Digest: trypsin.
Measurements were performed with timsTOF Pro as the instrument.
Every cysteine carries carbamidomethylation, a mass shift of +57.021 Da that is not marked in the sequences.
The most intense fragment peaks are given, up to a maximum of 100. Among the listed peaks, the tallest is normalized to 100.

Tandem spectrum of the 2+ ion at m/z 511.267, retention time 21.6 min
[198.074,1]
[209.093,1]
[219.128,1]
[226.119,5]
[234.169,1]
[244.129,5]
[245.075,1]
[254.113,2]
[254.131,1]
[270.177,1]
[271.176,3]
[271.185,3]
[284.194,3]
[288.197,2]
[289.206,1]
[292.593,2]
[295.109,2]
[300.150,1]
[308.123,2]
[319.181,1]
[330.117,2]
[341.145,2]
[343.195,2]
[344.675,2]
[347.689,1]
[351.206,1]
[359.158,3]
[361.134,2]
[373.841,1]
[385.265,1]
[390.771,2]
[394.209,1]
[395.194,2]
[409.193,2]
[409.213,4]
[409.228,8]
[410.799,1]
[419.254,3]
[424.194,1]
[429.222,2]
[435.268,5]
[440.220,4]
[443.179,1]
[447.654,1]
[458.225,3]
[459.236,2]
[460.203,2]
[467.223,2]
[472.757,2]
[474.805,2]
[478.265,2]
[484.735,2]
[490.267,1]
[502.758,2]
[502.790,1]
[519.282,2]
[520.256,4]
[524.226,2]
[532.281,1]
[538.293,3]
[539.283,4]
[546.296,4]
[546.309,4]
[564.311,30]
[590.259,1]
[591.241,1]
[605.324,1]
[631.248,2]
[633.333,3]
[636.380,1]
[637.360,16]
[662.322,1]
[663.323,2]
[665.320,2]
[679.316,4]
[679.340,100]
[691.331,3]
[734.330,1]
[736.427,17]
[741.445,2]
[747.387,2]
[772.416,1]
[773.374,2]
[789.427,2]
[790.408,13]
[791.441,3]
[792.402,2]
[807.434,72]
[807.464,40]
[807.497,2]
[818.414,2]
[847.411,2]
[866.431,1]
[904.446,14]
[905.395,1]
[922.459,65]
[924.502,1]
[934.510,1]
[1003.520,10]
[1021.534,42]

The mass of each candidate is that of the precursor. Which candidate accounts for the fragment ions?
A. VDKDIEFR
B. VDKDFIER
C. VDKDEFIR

C. Matches (b and y ions) = 7 for A, 7 for B and 9 for C.

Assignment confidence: almost certain, 99%
Labelled peaks:
244.129: internal-DK
245.075: internal-DE
271.176: y2-NH3
288.197: y2
343.195: b3
359.158: b6-NH3^2+
435.268: y3
458.225: b4
502.758: p-NH3^2+
546.309: y4-H2O
564.311: y4
679.340: y5
734.330: b6
789.427: y6-H2O
790.408: y6-NH3
807.434: y6
847.411: b7
904.446: y7-H2O
922.459: y7